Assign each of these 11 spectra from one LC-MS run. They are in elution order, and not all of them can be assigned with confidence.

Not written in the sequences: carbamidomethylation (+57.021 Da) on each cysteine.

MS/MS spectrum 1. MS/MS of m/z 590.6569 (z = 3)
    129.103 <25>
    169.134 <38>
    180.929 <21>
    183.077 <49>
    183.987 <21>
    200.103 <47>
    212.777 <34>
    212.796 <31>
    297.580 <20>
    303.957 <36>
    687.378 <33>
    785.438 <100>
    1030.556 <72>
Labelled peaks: y9 at 1030.56, y12^2 at 687.38, y14^2 at 785.44, b2 at 200.10, y1-H2O at 129.10, b2-NH3 at 183.08
Suggested sequence: AQPVQSKPQKVQTSDK at M+1 [0.60]
Measured neutral mass: 1768.949 Da (M+1 peak)

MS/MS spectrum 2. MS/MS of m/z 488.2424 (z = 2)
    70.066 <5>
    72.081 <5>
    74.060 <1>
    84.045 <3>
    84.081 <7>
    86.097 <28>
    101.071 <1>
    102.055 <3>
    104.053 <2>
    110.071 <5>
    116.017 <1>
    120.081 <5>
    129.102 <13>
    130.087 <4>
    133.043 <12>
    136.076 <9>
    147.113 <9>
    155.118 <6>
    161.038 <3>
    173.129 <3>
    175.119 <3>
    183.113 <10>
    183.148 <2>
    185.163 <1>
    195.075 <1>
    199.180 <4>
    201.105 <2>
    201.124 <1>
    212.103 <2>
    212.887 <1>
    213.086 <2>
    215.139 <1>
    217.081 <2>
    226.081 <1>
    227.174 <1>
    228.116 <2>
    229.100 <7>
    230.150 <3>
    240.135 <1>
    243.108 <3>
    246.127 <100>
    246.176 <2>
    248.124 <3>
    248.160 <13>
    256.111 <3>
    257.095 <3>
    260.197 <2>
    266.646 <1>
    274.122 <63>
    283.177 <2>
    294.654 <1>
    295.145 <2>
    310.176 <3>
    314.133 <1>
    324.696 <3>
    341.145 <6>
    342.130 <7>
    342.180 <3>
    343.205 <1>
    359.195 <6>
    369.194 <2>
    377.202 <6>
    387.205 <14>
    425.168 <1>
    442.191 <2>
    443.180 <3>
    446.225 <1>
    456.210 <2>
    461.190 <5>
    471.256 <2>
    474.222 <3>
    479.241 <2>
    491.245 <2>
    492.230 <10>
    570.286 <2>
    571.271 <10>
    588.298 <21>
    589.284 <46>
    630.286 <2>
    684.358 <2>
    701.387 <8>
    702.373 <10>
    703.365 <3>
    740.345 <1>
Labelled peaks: y1 at 147.11, y2 at 248.16, y3 at 377.20, y4 at 492.23, y5 at 589.28, y5^2 at 295.15, y6 at 702.37, b2 at 274.12, b3 at 387.21, y1-H2O at 129.10, y1-NH3 at 130.09, y2-H2O at 230.15, y3-H2O at 359.20, y4-H2O at 474.22, y5-H2O at 571.27, y6-H2O at 684.36, b2-H2O at 256.11, b3-H2O at 369.19, a1 at 133.04, a2 at 246.13, precursor-H2O^2 at 479.24, internal II-CO at 199.18, internal PN[+0.9840] at 213.09, internal II at 227.17, internal PN[+0.9840]E at 342.13, internal PN[+0.9840]ET at 443.18, imm(P) at 70.07, imm(T) at 74.06, imm(E-H2O) at 84.05, imm(K-NH3) at 84.08, imm(L/I) at 86.10, imm(E) at 102.06
Suggested sequence: CIIPN[+0.9840]ETK [0.50]; alternatively CLIPN[+0.9840]ETK [0.50]
The I/L forms fit the peaks equally well.
Measured neutral mass: 974.470 Da

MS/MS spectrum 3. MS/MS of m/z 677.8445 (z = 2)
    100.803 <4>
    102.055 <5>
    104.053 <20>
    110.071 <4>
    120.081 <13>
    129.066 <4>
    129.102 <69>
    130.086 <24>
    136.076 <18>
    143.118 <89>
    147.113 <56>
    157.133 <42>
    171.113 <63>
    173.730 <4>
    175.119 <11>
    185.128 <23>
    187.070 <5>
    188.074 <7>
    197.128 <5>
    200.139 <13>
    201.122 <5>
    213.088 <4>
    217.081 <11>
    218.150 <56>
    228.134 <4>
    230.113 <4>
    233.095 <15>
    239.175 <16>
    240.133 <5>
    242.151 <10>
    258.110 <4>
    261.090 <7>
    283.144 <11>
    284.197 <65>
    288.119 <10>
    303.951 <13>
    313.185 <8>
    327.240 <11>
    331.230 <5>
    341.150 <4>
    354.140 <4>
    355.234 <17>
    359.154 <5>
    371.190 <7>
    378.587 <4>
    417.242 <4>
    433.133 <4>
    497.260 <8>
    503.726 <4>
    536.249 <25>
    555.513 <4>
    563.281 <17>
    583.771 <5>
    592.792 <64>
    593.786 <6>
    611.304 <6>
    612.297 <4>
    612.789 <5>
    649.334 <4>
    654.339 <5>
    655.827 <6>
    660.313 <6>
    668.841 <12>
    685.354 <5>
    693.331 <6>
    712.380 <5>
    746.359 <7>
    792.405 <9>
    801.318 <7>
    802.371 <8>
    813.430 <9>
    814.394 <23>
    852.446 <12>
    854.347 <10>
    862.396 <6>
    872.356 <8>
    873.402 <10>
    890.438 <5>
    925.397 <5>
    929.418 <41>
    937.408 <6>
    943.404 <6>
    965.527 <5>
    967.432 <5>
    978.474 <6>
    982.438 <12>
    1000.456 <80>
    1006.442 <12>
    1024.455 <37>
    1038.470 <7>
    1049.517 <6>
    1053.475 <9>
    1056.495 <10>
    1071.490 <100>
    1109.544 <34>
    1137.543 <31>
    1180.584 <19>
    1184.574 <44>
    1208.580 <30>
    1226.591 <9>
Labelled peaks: y1 at 147.11, y2 at 218.15, y3 at 331.23, y8 at 792.41, y9 at 929.42, y10 at 1000.46, y11 at 1071.49, y11^2 at 536.25, y12 at 1184.57, y12^2 at 592.79, y13^2 at 649.33, b2 at 171.11, b3 at 284.20, b4 at 355.23, b6 at 563.28, b11 at 1024.46, b12 at 1137.54, b13 at 1208.58, y1-H2O at 129.10, y1-NH3 at 130.09, y2-H2O at 200.14, y2-NH3 at 201.12, y10-H2O at 982.44, y11-H2O at 1053.48, b9-H2O at 862.40, b11-H2O at 1006.44, a2 at 143.12, a4 at 327.24, a12 at 1109.54, a13 at 1180.58, precursor-H2O^2 at 668.84, internal LA-CO at 157.13, internal LA at 185.13, internal ES at 217.08, imm(E) at 102.06
Suggested sequence: GILAADESTGSIAK + a sodium ion in place of a proton (+21.982 Da) (site open) [0.90]
Measured neutral mass: 1353.674 Da

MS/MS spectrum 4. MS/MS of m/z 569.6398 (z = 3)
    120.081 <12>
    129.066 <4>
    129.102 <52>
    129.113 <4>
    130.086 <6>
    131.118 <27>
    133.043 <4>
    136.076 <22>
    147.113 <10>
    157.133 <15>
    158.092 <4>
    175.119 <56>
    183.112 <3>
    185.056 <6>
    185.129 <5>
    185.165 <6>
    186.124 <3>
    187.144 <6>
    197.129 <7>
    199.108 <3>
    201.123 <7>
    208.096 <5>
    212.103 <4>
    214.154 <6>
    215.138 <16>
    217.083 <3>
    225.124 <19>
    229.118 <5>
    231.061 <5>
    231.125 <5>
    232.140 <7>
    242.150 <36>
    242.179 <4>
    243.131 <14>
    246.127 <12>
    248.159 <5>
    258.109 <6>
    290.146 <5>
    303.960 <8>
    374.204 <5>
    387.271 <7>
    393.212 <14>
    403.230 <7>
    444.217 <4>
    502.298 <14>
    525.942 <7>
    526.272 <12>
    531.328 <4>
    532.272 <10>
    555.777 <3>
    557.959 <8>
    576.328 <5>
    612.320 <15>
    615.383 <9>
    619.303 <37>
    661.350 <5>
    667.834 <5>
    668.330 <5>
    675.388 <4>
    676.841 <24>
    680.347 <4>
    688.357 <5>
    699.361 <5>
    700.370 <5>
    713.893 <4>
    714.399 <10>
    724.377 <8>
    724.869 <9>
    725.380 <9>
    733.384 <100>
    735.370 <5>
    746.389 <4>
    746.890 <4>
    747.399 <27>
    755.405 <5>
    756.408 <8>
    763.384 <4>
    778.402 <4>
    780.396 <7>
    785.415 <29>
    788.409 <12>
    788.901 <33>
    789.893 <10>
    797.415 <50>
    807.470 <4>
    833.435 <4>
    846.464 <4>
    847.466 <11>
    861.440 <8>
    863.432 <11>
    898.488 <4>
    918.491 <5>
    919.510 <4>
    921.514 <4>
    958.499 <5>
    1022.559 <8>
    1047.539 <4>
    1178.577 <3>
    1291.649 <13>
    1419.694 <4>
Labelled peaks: no ion series assigned
Suggested sequence: not identified
Measured neutral mass: 1705.898 Da

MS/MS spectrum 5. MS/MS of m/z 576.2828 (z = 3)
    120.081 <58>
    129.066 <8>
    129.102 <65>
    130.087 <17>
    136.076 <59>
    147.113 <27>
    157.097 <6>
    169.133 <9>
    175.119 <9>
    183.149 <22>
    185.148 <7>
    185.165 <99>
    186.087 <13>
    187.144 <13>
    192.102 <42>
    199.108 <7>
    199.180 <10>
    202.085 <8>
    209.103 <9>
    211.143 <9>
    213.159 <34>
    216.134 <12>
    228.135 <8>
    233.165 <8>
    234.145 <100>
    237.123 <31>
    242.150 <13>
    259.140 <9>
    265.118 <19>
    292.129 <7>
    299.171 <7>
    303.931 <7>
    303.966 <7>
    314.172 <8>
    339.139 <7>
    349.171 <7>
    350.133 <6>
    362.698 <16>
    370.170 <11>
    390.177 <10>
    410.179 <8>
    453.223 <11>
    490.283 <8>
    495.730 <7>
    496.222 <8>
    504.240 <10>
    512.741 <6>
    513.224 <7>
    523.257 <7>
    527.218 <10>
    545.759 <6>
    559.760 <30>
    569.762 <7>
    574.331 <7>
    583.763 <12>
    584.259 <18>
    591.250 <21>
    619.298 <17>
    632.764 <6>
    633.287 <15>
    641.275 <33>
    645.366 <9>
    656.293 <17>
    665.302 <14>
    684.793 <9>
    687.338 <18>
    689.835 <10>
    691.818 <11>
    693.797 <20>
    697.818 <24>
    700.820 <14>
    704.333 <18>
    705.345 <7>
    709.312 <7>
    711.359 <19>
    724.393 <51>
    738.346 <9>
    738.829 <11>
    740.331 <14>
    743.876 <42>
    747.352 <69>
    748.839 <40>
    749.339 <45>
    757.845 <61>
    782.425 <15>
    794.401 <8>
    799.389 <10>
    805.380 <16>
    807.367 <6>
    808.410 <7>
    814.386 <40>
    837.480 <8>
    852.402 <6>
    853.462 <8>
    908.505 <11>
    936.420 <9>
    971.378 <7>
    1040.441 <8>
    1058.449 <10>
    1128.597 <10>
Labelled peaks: y1 at 147.11, y2 at 234.15, y3 at 349.17, y7 at 794.40, y9 at 1058.45, y12^2 at 665.30, y13^2 at 700.82, y14^2 at 757.85, y15^2 at 814.39, b2 at 213.16, y1-H2O at 129.10, y1-NH3 at 130.09, y2-H2O at 216.13, y9-H2O at 1040.44, y12-H2O^2 at 656.29, y13-H2O^2 at 691.82, y14-H2O^2 at 748.84, y15-H2O^2 at 805.38, a2 at 185.17, internal LNA at 299.17, imm(F) at 120.08, y14-H2O^2 13C at 749.34
Suggested sequence: VLNASAIPEGQFIDSK with a calcium ion in place of two protons (+37.947 Da) (unlocalised) [0.90]
Measured neutral mass: 1725.827 Da

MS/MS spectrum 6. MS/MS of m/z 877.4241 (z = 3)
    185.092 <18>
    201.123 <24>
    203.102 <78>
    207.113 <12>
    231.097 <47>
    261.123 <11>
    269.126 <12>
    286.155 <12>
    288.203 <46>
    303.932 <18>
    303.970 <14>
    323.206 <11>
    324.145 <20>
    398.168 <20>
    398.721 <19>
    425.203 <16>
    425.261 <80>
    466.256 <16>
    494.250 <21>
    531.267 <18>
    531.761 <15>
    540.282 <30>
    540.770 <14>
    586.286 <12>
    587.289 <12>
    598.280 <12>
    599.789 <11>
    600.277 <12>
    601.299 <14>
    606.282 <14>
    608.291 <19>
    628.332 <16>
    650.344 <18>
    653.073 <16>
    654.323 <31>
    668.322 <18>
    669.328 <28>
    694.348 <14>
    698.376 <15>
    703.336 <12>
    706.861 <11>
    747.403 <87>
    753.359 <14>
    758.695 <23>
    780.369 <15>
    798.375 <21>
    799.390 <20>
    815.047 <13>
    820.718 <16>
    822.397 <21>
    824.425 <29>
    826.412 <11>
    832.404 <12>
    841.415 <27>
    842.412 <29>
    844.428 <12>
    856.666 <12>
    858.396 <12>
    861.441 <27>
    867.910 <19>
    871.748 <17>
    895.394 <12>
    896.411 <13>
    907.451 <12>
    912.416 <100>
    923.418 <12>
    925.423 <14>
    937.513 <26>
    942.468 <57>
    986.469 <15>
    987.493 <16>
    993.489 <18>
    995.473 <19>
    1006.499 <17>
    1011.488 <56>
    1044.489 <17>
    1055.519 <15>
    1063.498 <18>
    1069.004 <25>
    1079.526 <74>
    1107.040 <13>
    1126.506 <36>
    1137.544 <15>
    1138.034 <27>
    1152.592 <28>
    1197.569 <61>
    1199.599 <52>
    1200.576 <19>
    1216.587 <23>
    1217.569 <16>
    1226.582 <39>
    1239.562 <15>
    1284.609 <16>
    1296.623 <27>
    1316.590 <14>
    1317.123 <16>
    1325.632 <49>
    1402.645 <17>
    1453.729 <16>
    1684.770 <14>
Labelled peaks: y2 at 288.20, y3 at 425.26, y4 at 540.28, y5 at 669.33, y6 at 798.38, y7 at 912.42, y8 at 1011.49, y9 at 1197.57, y10 at 1296.62, y13^2 at 822.40, y17^2 at 1069.00, y18^2 at 1137.54, y18^3 at 758.70, y19^3 at 820.72, b4 at 494.25, b5 at 608.29, y6-H2O at 780.37, y7-NH3 at 895.39, y8-H2O at 993.49, b11-H2O at 1316.59, a4 at 466.26, precursor-NH3^3 at 871.75
Suggested sequence: GIWHNDNKSFLVWVNEEDHLR + a sodium ion in place of a proton (+21.982 Da) (site open) [0.90]
Source protein: Creatine kinase M-type (Ckm, P07310) | Measured neutral mass: 2629.250 Da

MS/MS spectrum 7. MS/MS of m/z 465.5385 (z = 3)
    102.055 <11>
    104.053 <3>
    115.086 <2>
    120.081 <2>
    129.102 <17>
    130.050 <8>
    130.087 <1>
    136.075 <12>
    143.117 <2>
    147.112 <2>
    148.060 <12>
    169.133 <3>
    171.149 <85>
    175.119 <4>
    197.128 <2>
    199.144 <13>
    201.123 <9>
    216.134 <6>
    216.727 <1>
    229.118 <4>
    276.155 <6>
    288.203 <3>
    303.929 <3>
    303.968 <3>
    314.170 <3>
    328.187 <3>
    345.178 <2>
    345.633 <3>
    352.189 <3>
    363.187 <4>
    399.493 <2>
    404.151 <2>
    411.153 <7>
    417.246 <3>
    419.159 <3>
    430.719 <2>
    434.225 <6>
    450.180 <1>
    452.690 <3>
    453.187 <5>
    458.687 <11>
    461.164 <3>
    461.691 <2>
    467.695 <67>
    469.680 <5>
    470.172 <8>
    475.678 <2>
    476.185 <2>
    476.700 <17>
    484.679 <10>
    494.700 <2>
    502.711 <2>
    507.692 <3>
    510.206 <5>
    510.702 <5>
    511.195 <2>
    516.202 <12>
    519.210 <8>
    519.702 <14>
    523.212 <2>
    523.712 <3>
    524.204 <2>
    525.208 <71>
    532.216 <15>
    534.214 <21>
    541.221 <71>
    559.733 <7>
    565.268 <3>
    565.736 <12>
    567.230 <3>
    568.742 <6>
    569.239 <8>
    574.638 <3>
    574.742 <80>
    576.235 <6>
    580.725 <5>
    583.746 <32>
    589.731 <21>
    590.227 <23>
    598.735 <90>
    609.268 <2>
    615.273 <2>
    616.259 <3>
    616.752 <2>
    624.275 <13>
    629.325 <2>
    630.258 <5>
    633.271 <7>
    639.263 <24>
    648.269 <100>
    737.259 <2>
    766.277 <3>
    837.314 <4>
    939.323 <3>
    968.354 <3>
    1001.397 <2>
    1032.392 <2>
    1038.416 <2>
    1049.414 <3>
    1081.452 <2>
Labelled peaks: no ion series assigned
Suggested sequence: unidentified
Measured neutral mass: 1393.594 Da

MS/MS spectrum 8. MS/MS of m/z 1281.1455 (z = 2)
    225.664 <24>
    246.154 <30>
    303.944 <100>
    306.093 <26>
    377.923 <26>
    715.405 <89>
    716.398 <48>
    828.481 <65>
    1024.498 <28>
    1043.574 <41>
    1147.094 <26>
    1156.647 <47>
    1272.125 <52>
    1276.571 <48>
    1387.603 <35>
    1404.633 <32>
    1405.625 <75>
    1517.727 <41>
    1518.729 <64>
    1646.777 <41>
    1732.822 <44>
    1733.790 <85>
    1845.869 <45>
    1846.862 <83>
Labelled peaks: y2 at 246.15, y11 at 1276.57, y12 at 1404.63, y13 at 1517.73, y15 at 1732.82, b6 at 715.41, b7 at 828.48, b9 at 1043.57, b10 at 1156.65, b16 at 1845.87, y12-NH3 at 1387.60, precursor-NH3^2 at 1272.13, y12 13C at 1405.63, y13 13C at 1518.73, b16 13C at 1846.86
Suggested sequence: KKLETDISQIQGEMEDIVQEAR at M+1 [0.80]
Measured neutral mass: 2560.276 Da (M+1 peak)

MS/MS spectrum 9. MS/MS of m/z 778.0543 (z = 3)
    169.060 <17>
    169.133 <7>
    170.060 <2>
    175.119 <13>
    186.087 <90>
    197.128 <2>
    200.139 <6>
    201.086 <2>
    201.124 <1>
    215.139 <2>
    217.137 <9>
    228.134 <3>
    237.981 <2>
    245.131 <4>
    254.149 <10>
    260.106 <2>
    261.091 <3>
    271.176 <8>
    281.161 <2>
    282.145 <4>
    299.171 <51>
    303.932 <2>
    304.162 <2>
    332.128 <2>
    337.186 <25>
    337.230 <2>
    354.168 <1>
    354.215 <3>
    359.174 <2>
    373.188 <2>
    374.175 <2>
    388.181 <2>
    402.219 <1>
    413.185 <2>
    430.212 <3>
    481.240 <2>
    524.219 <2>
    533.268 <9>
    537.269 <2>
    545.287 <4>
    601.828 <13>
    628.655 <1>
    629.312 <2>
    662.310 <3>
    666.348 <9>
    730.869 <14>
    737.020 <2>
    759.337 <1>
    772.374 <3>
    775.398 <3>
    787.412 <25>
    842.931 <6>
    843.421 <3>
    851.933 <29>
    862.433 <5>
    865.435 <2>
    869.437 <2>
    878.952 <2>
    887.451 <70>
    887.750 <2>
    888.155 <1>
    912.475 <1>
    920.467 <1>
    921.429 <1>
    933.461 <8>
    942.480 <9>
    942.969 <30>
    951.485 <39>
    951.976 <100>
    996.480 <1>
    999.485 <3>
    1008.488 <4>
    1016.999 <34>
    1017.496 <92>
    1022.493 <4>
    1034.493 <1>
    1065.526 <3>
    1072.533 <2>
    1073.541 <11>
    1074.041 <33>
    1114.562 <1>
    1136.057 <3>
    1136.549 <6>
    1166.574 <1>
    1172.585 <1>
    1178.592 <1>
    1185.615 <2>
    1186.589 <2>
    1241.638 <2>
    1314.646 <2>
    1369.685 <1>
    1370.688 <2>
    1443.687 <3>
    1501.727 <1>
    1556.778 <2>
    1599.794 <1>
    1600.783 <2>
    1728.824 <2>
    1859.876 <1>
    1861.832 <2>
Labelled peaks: y1 at 175.12, y2 at 304.16, y4 at 533.27, y5 at 662.31, y6 at 775.40, y7 at 862.43, y8 at 933.46, y9^2 at 545.29, y10^2 at 601.83, y11^2 at 666.35, y12^2 at 730.87, y13^2 at 787.41, y14^2 at 851.93, y15^2 at 887.45, y16^2 at 951.98, y17^2 at 1017.50, y18^2 at 1074.04, b2 at 186.09, b3 at 299.17, b4 at 430.21, b7 at 759.34, y3-NH3 at 388.18, y9-NH3 at 1072.53, y10-NH3 at 1185.62, y13-NH3 at 1556.78, y14-H2O^2 at 842.93, y14-NH3^2 at 843.42, y16-H2O^2 at 942.97, y17-H2O^2 at 1008.49, y18-NH3^2 at 1065.53, b2-NH3 at 169.06, b3-H2O at 281.16, b3-NH3 at 282.15, b4-NH3 at 413.19, a3 at 271.18, a4 at 402.22, precursor-NH3^3 at 772.37, precursor^2 at 1166.57, internal NL-CO at 200.14, internal Q[+0.9840]A at 201.09, internal SL at 201.12, internal LM-CO at 217.14, internal NL at 228.13, internal LM at 245.13, internal MQ[+0.9840] at 261.09, internal MQ[+0.9840]A at 332.13, internal NLM at 359.17, internal LMQ[+0.9840] at 374.18
Suggested sequence: ANLMQ[+0.9840]AEIEELRASLEQTER [0.80]; alternatively ANLMQAEIEELRASLEQTER at M+1 [0.20]
A deamidated peptide is hard to tell from a heavier isotope of the unmodified one.
Source protein: Myosin-4 (Myh4, Q5SX39) | Measured neutral mass: 2331.141 Da

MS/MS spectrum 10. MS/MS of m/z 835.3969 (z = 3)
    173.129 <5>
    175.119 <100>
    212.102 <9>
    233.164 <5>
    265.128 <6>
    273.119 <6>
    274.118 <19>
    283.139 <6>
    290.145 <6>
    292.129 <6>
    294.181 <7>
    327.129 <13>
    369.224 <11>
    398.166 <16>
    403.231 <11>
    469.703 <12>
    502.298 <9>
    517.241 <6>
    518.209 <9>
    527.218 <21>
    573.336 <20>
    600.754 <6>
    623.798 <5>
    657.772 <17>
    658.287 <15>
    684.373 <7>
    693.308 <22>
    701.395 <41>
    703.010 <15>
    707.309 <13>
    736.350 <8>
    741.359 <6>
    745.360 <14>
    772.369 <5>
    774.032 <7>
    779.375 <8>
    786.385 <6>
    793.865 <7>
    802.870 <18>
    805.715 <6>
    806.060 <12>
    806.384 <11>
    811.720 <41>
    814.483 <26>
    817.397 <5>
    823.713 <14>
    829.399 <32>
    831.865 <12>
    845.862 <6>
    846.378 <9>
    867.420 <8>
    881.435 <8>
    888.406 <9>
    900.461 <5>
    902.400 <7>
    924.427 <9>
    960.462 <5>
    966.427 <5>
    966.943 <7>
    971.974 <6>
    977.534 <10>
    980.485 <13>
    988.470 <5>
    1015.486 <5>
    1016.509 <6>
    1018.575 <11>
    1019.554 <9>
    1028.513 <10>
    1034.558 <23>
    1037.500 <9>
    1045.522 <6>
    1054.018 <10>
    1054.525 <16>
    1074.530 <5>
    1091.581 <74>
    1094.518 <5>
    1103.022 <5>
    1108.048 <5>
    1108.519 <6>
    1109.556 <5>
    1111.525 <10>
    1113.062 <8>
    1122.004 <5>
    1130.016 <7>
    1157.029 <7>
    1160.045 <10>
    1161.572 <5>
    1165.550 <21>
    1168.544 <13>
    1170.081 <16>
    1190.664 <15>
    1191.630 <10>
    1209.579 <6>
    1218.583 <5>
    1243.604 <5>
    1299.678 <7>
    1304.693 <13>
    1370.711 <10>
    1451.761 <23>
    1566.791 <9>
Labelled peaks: y1 at 175.12, y2 at 290.15, y3 at 403.23, y4 at 502.30, y5 at 573.34, y6 at 701.40, y7 at 814.48, y8 at 977.53, y9 at 1034.56, y10 at 1091.58, y11 at 1190.66, y12 at 1304.69, y13 at 1451.76, y14^2 at 802.87, y17^2 at 980.49, y18^2 at 1054.02, y19^2 at 1111.53, y19^3 at 741.36, y20^2 at 1168.54, y20^3 at 779.38, y21^3 at 811.72, b3 at 283.14, b4 at 398.17, b7 at 772.37, b8 at 900.46, b9^2 at 527.22, b10^2 at 600.75, b11^2 at 657.77, b12^2 at 707.31, b15^2 at 845.86, b16^2 at 902.40, b17^2 at 966.43, b21^2 at 1165.55, y2-NH3 at 273.12, y6-NH3 at 684.37, y14-H2O^2 at 793.87, y17-NH3^2 at 971.97, y18-NH3^2 at 1045.52, y19-NH3^2 at 1103.02, y20-NH3^2 at 1160.05, b3-H2O at 265.13, b9-H2O^2 at 518.21, b21-NH3^2 at 1157.03, precursor-H2O^3 at 829.40, internal PN at 212.10, internal PND at 327.13, y18^2 13C at 1054.53
Suggested sequence: APNDFNLKDFNVGGYIQAVLDR plus a calcium ion in place of two protons (+37.947 Da), site not determined [0.90]
Measured neutral mass: 2503.169 Da

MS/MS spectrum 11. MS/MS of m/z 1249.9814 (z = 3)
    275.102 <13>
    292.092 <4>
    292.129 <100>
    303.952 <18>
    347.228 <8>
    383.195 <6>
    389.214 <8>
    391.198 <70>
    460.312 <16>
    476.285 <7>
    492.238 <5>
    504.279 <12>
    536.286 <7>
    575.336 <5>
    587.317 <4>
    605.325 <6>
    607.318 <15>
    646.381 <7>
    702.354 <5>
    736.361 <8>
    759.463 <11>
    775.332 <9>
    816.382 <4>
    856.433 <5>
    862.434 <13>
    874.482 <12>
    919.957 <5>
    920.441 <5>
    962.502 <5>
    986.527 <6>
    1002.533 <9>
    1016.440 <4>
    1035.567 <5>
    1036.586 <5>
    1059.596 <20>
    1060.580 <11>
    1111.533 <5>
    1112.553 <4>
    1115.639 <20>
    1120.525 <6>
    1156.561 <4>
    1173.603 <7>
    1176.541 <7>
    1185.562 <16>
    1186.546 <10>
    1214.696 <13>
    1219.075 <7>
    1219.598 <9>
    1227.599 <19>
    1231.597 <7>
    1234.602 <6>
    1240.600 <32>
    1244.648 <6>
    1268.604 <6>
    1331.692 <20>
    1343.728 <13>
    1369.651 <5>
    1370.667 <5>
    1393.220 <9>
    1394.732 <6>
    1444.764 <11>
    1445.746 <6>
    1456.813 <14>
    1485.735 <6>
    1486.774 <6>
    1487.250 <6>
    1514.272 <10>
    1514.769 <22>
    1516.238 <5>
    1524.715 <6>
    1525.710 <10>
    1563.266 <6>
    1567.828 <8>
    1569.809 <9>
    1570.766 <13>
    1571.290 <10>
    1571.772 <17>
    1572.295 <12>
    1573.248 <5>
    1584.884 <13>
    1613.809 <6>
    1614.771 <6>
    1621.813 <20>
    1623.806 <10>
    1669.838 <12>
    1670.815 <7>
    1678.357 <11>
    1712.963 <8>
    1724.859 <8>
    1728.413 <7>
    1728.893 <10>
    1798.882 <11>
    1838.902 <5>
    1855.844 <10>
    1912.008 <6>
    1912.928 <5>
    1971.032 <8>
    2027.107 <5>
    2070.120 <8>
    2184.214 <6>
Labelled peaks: y3 at 347.23, y4 at 460.31, y5 at 575.34, y6 at 646.38, y7 at 759.46, y8 at 874.48, y9 at 1002.53, y10 at 1115.64, y11 at 1214.70, y12 at 1343.73, y13 at 1456.81, y14 at 1584.88, y15 at 1712.96, y17 at 1971.03, y18 at 2070.12, y18^2 at 1035.57, y24^2 at 1393.22, y27^2 at 1514.27, y28^2 at 1571.29, y29^2 at 1621.81, y30^2 at 1678.36, b2 at 292.13, b3 at 391.20, b4 at 504.28, b5 at 605.33, y14-NH3 at 1567.83, y30-NH3^2 at 1669.84, b2-NH3 at 275.10, b5-H2O at 587.32, b6-NH3 at 702.35, b8-NH3 at 816.38, b26-NH3^2 at 1485.74, a4 at 476.29, y27^2 13C at 1514.77
Suggested sequence: YQVITNGGQCEAELIVEEKQLEVLQDIADLTVK at M+2 [0.99]
Elemental formula: C163H269N41O57S | Backbone bonds with an ion: 21 of 32 | Source protein: Myosin-binding protein C, fast-type (Mybpc2, Q5XKE0) | Measured neutral mass: 3746.922 Da (M+2 peak)

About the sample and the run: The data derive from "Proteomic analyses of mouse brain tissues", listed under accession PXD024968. Sample from Mus musculus. The digestion used trypsin. Acquisition: HCD on Q Exactive HF.